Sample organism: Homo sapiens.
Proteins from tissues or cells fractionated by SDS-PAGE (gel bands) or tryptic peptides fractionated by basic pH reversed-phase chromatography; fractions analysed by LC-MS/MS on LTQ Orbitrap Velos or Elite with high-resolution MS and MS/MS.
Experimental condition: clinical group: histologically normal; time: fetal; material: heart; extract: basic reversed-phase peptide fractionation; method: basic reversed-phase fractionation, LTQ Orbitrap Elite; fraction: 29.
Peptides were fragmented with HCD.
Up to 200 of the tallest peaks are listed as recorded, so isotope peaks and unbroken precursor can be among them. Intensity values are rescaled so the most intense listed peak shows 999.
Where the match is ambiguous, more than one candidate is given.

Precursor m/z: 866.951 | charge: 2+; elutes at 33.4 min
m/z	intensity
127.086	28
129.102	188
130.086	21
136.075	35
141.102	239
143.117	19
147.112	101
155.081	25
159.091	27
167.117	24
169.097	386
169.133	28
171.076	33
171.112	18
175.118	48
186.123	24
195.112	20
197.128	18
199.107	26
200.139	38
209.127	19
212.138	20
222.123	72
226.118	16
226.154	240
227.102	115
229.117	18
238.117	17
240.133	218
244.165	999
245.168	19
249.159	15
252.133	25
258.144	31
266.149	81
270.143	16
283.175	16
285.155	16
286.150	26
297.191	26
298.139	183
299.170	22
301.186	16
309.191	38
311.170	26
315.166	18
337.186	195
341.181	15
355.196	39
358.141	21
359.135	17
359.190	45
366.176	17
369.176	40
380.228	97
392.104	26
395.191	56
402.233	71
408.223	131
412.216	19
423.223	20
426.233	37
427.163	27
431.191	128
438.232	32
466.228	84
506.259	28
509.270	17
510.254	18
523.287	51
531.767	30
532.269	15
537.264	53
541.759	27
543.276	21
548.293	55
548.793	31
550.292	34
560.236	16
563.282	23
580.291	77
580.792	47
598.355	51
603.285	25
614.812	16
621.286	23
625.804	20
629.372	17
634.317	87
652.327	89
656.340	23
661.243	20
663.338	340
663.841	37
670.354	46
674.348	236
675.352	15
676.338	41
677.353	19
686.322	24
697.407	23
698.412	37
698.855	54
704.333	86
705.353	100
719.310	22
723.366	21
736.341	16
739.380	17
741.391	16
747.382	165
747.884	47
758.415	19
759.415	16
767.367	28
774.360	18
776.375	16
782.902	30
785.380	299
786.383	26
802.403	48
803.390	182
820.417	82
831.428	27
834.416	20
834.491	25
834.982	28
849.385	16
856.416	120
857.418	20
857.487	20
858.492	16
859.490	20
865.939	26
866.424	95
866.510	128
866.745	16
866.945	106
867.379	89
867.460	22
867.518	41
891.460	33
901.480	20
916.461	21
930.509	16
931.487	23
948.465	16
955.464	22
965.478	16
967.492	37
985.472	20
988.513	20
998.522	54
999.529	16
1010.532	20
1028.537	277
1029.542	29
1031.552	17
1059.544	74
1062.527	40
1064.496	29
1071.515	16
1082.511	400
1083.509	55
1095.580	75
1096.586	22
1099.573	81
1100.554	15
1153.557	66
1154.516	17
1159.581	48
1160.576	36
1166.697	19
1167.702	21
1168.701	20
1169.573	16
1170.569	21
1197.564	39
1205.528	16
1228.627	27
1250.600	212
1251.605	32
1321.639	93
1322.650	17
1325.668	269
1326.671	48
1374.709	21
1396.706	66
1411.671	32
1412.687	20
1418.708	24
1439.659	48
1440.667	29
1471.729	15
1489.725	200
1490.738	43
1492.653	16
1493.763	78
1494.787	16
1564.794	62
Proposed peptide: APAPAPEAPKEPAFDPK
Estimated probability: 99%
Modified residues: none
Molecular formula: C80H121N19O24
Calculated monoisotopic mass: 1731.8832 Da
Bond coverage: 15 of 16
Protein: Myosin light chain 4 (MYL4, P12829)
Residues: 26-42
Protein's organism: Homo sapiens
Neutral mass: 1731.887 Da
Ions assigned: 244.165 [y_2]; 169.097 [b_2]; 663.338 [y_12^2]; 785.380 [y_7-18]; 1028.537 [y_9]; 1325.668 [y_12]; 226.154 [y_2-18]; 141.102 [a_2]; 674.348 [y_6]; 240.133 [b_3]; 1489.725 [b_15]; 337.186 [b_4]; 129.102 [y_1-18]; 298.139 [int(APE)]; 803.390 [y_7]; 747.382 [y_14^2]; 408.223 [b_5]; 431.191 [int(PAFD)]; 227.102 [int(PE)]; 866.945 [precursor^2]; 147.112 [y_1]; 705.353 [b_8]; 380.228 [a_5]; 652.327 [int(PEAPKE)]; 634.317 [b_7]; 466.228 [int(PAPEA)]; 1099.573 [y_10]; 266.149 [int(PAP)]; 1493.763 [y_14]; 1059.544 [b_11]; 222.123 [b_3-18]; 1396.706 [y_13]; 1564.794 [y_15]; 395.191 [int(PAPE)]; 698.855 [y_13^2]; 523.287 [int(PEAPK)]; 802.403 [b_9]; 1326.671 [y_12 M+1]; 747.884 [y_14^2 M+1]; 670.354 [int(PKEPAF)]; 359.190 [y_3]; 1490.738 [b_15 M+1]; 369.176 [int(APEA)]; 355.196 [int(PKE)]; 309.191 [a_4]; 426.233 [int(EAPK)]; 663.841 [y_12^2 M+1]; 550.292 [y_10^2]; 258.144 [int(KE)]; 782.902 [y_15^2]; 1029.542 [y_9 M+1]; 506.259 [y_4]; 1228.627 [y_11]; 831.428 [y_16^2]; 297.191 [int(APK)]; 786.383 [y_7-18 M+1]; 199.107 [int(PE-28)]; 656.340 [y_6-18]; 563.282 [int(PAPAPE)]; 931.487 [y_8]; 1374.709 [b_14]; 130.086 [y_1-17]; 212.138 [a_3]; 1010.532 [y_9-18]; 245.168 [y_2 M+1]; 1031.552 [a_11]; 930.509 [b_10]; 614.812 [y_11^2]; 1471.729 [b_15-18]; 675.352 [y_6 M+1]; 341.181 [y_3-18]